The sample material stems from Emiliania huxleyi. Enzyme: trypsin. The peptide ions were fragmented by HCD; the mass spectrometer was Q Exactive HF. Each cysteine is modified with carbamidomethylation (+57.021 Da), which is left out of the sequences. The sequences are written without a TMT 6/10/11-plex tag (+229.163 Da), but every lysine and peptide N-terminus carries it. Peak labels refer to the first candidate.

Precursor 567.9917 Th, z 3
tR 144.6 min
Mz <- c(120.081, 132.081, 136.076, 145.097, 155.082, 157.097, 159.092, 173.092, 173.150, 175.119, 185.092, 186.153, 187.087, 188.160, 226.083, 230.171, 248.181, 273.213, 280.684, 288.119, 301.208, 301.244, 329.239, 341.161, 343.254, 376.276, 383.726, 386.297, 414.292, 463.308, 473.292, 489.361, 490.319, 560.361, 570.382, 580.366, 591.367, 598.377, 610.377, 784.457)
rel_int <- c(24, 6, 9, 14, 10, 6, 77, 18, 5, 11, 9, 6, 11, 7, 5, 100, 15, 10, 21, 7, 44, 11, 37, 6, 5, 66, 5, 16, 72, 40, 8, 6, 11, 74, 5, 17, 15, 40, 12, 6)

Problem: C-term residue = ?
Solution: K, lysine.

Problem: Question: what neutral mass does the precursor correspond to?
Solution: Computed: 1700.953 Da. Method: (m/z − 1.00728) × 3.

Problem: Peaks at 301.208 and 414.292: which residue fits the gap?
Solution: Measured gap 113.084 versus residue mass 113.084: a match to leucine or isoleucine (L/I).

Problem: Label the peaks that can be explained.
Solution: 376.276 -> y1 +K | 463.308 -> y2 +S | 560.361 -> y3 +P | 280.684 -> y3++ | 301.208 -> b1 +A | 414.292 -> b2 +I | 598.377 -> b4 +PS | 784.457 -> b5 +W | 580.366 -> b4-H2O | 273.213 -> a1 | 386.297 -> a2 | 570.382 -> a4 | 145.097 -> int(AT-CO) | 155.082 -> int(AT-H2O) | 157.097 -> int(PS-CO) | 173.092 -> int(AT) | 185.092 -> int(PS) | 288.119 -> int(TAD) | 159.092 -> immonium W | 230.171 -> cleaved tag

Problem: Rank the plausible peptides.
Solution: AIPSWATADPSK
Estimated probability: 0.99

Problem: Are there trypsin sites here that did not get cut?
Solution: No missed sites.